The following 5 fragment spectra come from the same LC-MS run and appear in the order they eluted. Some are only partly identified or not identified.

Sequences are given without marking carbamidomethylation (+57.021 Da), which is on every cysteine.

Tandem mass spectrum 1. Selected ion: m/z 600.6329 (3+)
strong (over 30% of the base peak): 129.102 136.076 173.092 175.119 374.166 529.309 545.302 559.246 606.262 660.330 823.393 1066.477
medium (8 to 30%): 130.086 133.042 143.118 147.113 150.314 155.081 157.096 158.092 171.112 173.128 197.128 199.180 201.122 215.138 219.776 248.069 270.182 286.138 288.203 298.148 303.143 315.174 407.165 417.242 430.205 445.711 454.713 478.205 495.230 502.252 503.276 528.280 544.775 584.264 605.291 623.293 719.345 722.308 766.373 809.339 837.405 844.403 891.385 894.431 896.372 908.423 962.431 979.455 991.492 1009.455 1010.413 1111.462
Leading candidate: no reliable match
Observed mass: 1798.877 Da
Some peaks fit a peptide that may have been co-isolated: QASHAQLGDAYDQEIR, charge 3, m/z 601.29; its peaks: y1 175.12, y2 288.20, y3 417.24, b5 495.23, y4 545.30, b6 623.29, y5 660.33, y6 823.39, y7 894.43, b9 908.42, b10 979.46, y8 1009.46, y9 1066.48

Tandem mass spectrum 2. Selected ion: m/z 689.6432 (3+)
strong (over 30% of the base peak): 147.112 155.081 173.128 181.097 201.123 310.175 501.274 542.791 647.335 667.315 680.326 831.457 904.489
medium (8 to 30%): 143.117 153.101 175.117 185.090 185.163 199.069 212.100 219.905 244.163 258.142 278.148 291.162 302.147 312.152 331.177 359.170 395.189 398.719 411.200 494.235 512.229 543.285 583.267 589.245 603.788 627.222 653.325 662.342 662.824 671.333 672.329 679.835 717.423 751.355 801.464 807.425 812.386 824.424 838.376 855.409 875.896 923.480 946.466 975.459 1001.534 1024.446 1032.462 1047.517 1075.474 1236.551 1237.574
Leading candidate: no reliable match
Observed mass: 2065.908 Da

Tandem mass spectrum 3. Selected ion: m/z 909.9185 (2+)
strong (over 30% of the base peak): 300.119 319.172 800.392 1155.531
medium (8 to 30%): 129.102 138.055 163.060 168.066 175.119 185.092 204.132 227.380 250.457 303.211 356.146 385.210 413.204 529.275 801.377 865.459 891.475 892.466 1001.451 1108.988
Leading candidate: unknown
Observed mass: 1817.822 Da

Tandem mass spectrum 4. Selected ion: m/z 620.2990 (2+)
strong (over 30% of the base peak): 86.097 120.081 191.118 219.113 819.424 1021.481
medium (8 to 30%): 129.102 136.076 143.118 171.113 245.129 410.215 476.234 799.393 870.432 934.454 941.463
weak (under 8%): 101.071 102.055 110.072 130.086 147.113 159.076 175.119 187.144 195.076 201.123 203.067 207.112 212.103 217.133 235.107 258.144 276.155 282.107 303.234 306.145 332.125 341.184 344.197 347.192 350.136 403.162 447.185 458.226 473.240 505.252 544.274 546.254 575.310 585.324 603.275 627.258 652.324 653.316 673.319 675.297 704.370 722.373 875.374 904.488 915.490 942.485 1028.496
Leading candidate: AFSDPFVEAEK
Confidence: 99%
Chemical formula: C57H82N12O19 | Intensity explained: 69% | Bond coverage: 8 of 10 | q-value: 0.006 | Observed mass: 1238.583 Da
Identified fragments:
147.11 → y1
276.16 → y2
347.19 → y3
476.23 → y4
722.37 → y6
819.42 → y7
410.22 → y7++
934.45 → y8
1021.48 → y9
219.11 → b2
306.15 → b3
129.10 → y1-H2O
130.09 → y1-NH3
258.14 → y2-H2O
458.23 → y4-H2O
403.16 → b4-H2O
191.12 → a2
203.07 → int SD
207.11 → int FS-CO
217.13 → int PF-CO
235.11 → int FS
245.13 → int PF
332.13 → int FSD-H2O
344.20 → int PFV
350.14 → int FSD
447.19 → int FSDP
473.24 → int PFVE
544.27 → int PFVEA
673.32 → int PFVEAE
102.06 → immonium E
120.08 → immonium F

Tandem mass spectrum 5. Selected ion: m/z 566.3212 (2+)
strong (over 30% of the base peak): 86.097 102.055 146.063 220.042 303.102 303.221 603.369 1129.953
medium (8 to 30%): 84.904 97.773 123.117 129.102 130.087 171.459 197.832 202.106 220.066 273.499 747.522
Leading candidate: (+42.01)-MELITILEK
Confidence: 65%
Observed mass: 1130.628 Da
Identified fragments:
603.37 → y5
303.10 → b2
129.10 → y1-H2O
130.09 → y1-NH3
146.06 → a1
86.10 → immonium L/I
102.06 → immonium E

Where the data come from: Organism of origin: Homo sapiens. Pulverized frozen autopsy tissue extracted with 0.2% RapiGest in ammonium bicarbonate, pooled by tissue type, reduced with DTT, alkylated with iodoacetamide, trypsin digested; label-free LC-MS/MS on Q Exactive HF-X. Conditions of this sample: material: medulla oblongata; clinical group: normal. The digest was prepared with trypsin. Fragmented using HCD.